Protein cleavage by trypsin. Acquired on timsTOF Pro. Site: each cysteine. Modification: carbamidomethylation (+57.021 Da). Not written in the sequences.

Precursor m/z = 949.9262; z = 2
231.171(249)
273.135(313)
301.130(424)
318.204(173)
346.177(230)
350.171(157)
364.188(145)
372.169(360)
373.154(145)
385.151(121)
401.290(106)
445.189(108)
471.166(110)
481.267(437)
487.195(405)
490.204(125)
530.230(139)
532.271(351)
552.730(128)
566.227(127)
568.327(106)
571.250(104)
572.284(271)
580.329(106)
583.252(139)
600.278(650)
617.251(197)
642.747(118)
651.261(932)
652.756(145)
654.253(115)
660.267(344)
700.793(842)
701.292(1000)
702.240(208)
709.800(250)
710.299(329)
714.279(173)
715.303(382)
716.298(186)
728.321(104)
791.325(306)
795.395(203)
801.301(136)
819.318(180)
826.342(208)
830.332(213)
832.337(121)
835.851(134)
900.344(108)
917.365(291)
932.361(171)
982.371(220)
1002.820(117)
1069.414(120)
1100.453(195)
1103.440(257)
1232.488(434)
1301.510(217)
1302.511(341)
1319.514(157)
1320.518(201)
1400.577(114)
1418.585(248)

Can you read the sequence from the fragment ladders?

Converting the precursor at m/z 949.9262 (2+) to neutral mass gives 1897.838 Da.

The y ladder begins at 19.018 (water plus a proton) and is read from the C-terminus:
y2 231.171: +212.153 = a gap consistent with L/I + V
y3 318.204: +87.033 = S
y4 481.267: +163.063 = Y
y5 580.329: +99.062 = V
Taking the last y ion from MH+ leaves 1318.52 = unidentified residues

b ions, from the N-terminus, starting at a proton (1.007):
b2 301.130: +300.123 = a gap consistent with H + Y, or N + W
b3 372.169: +71.039 = A
b4 487.195: +115.026 = D
b5 600.278: +113.083 = L/I
b6 715.303: +115.025 = D
b7 830.332: +115.029 = D
b8 917.365: +87.033 = S
b9 1103.440: +186.075 = W
b10 1232.488: +129.048 = E
b11 1319.514: +87.026 = S
b12 1418.585: +99.071 = V

Putting the steps together: [300.123 Da]ADLDDSWESVYS[212.153 Da]. This is not a full sequence. Read L as L or I.

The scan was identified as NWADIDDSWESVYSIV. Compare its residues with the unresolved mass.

The gap of 300.123 is NW, calculated 300.122.
The gap of 212.153 is IV, calculated 212.152.
Whole peptide: calculated 1897.837 Da, measured 1897.838.

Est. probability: 0.99
Fragment matches:
231.171 y2
273.135 a2
301.130 b2
318.204 y3
346.177 int. YSI-H2O
350.171 int. SVY
364.188 int. YSI
372.169 b3
373.154 int. WAD
481.267 y4
487.195 b4
572.284 a5
580.329 y5
583.252 b5-NH3
600.278 b5
715.303 b6
830.332 b7
900.344 b8-NH3
917.365 b8
1103.440 b9
1232.488 b10
1301.510 b11-H2O
1302.511 b11-H2O isotope
1319.514 b11
1320.518 b11 isotope
1400.577 b12-H2O
1418.585 b12